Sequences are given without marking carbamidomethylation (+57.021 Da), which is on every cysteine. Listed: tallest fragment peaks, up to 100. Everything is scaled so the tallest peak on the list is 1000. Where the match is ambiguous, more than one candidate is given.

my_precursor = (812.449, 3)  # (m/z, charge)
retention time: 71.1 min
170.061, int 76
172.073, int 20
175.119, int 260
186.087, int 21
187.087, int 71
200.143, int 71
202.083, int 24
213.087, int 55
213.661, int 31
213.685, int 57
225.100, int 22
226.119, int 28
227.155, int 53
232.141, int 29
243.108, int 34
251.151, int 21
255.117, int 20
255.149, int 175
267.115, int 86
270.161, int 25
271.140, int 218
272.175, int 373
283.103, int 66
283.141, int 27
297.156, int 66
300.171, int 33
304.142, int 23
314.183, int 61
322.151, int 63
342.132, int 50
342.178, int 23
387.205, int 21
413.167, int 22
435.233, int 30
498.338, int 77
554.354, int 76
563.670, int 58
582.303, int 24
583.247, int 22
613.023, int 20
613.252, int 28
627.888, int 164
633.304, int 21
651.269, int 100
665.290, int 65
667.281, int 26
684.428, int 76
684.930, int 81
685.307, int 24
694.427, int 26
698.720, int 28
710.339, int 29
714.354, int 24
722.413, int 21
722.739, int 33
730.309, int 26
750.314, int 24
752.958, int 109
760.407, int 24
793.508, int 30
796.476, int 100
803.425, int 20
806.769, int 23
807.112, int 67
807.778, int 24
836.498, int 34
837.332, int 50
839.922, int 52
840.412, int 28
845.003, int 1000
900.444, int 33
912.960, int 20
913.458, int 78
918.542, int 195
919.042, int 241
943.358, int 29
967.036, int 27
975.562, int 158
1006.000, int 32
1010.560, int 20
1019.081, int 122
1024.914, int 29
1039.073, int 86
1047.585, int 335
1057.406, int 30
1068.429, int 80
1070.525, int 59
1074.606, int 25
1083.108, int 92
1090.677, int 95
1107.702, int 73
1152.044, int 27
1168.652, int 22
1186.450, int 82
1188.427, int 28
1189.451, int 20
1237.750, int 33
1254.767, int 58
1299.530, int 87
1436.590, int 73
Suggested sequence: VGNAGSNFPSHIFPSLVGRPIIR - 0.99
Calculated monoisotopic mass: 2434.3233 Da; Explained intensity: 58%; Protein match: Actin-related protein 2 (DPMN_071390, A0A9D3Z2V3); Protein positions: 20-42; Neutral mass: 2434.325 Da
Ion assignments:
m/z 172.073: internal-GN
m/z 175.119: y(1)
m/z 186.087: internal-NA
m/z 202.083: internal-SN
m/z 225.100: internal-SH
m/z 243.108: internal-GNA
m/z 251.151: internal-HI
m/z 271.140: b(3)
m/z 304.142: internal-PSH-H2O
m/z 314.183: a(4)
m/z 322.151: internal-PSH
m/z 342.178: b(4)
m/z 435.233: internal-PSHI
m/z 498.338: y(4)
m/z 554.354: y(10) 2+
m/z 582.303: internal-PSHIF
m/z 583.247: b(7)-NH3
m/z 627.888: y(11) 2+
m/z 684.428: y(12) 2+
m/z 684.930: y(12) 2+ 13C
m/z 730.309: b(8)-NH3
m/z 752.958: y(13) 2+
m/z 793.508: y(7)-NH3
m/z 796.476: y(14) 2+
m/z 806.769: p-NH3 3+
m/z 836.498: y(15)-NH3 2+
m/z 845.003: y(15) 2+
m/z 918.542: y(16) 2+
m/z 919.042: y(16) 2+ 13C
m/z 967.036: y(17)-NH3 2+
m/z 975.562: y(17) 2+
m/z 1010.560: y(18)-NH3 2+
m/z 1019.081: y(18) 2+
m/z 1039.073: y(19)-NH3 2+
m/z 1047.585: y(19) 2+
m/z 1083.108: y(20) 2+
m/z 1090.677: y(10)-NH3
m/z 1107.702: y(10)
m/z 1237.750: y(11)-NH3
m/z 1254.767: y(11)

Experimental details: The specimen is from Dreissena polymorpha. The digest was prepared with trypsin. The peptides were measured on Q Exactive HF.